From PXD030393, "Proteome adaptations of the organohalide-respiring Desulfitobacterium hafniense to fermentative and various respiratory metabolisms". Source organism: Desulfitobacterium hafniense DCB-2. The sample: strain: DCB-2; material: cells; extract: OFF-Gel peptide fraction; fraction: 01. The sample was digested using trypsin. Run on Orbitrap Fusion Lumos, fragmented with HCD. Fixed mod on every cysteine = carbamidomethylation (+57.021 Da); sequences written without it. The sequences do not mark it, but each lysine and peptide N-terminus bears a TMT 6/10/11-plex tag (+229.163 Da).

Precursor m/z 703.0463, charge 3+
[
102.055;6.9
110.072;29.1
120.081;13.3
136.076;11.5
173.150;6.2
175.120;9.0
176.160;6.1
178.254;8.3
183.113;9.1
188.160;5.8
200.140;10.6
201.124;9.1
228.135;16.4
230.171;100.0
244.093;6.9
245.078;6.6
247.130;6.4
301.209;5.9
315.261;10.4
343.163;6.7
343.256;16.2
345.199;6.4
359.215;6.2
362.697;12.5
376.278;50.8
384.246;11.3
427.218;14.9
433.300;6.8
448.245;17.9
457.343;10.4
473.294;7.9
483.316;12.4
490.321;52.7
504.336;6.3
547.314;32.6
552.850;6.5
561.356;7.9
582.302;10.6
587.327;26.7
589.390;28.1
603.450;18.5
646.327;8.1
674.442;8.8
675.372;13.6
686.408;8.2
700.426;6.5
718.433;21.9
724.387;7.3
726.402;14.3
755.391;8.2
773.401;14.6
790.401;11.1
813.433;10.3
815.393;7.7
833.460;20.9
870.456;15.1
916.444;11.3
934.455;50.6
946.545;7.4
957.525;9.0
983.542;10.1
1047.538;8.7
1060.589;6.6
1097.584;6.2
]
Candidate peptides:
- M(+15.99)AVQDSGLNLDQ(+0.98)VNK: very high
Modified residues: oxidation on M1 and deamidation on Q12
Chemical formula: C83[13C]8H153N21[15N]2O31S
Monoisotopic mass: 2106.1033 Da
Precursor mass error: +6.5 ppm
Matched intensity: 57%
Bond coverage: 12 of 14
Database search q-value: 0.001
From protein: 3-oxoacyl-[acyl-carrier-protein] synthase 2 (Dhaf_3814, B8FRS0)
Residues whose order the peaks leave open: M1-A2, S6-G7
Assigned peaks: 230.17 is cleaved tag; 343.16 is internal-VQD; 376.28 is y1; 384.25 is b2-CH4SO; 448.25 is b2; 473.29 is y2-NH3; 483.32 is b3-CH4SO; 490.32 is y2; 547.31 is b3; 589.39 is y3; 675.37 is b4; 700.43 is y4-H2O; 718.43 is y4; 726.40 is b5-CH4SO; 790.40 is b5; 813.43 is b6-CH4SO; 833.46 is y5; 870.46 is b7-CH4SO; 916.44 is b7-H2O; 934.46 is b7; 946.55 is y6; 983.54 is b8-CH4SO; 1047.54 is b8; 1060.59 is y7; 1097.58 is b9-CH4SO